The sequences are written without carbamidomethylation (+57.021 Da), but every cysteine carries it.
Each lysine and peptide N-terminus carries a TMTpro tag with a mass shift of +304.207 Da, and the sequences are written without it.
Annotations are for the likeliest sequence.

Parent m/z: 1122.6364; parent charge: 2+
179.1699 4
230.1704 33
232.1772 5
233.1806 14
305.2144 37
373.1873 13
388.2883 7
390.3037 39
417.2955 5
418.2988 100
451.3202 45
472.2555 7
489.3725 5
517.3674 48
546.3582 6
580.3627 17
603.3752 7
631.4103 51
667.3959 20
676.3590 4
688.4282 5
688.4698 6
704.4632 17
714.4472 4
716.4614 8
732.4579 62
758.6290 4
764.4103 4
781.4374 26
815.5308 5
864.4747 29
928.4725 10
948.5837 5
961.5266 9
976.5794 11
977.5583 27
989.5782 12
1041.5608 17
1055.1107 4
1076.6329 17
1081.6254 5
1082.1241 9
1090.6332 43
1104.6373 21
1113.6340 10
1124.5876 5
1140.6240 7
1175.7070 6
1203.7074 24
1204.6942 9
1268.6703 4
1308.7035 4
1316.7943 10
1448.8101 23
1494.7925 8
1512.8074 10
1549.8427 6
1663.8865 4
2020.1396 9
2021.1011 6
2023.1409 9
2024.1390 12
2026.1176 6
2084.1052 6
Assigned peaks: 305.2144 tag ion, 373.1873 internal PFQ, 390.3037 a1, 418.2988 b1, 451.3202 y1, 472.2555 internal PFQV, 489.3725 a2, 517.3674 b2, 580.3627 y2, 631.4103 b3, 667.3959 y3, 704.4632 a4, 714.4472 b4-18, 732.4579 b4, 764.4103 y4-17, 781.4374 y4, 864.4747 y5-64, 928.4725 y5, 948.5837 a6, 976.5794 b6, 977.5583 y6-64, 1041.5608 y6, 1076.6329 y7-64, 1090.6332 parent-64(2+), 1104.6373 b7, 1113.6340 parent-18(2+), 1140.6240 y7, 1175.7070 a8, 1203.7074 b8, 1204.6942 y8-64, 1316.7943 b9, 1448.8101 y10-64, 1494.7925 y10-18, 1512.8074 y10
Best candidate: IVNTPFQVLM(+15.99)NSEK [99%]
Mods: oxidation on M10
Molecular formula: C88[13C]14H168N20[15N]4O29S
Error: +4.5 ppm
Taxon: Homo sapiens
Residues whose order the peaks leave open: P5-F6

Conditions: The sample: organism: Homo sapiens; influenza A virus; strain: A549; material: cells; fraction: F14. enzyme=trypsin. Fragmentation mode: HCD.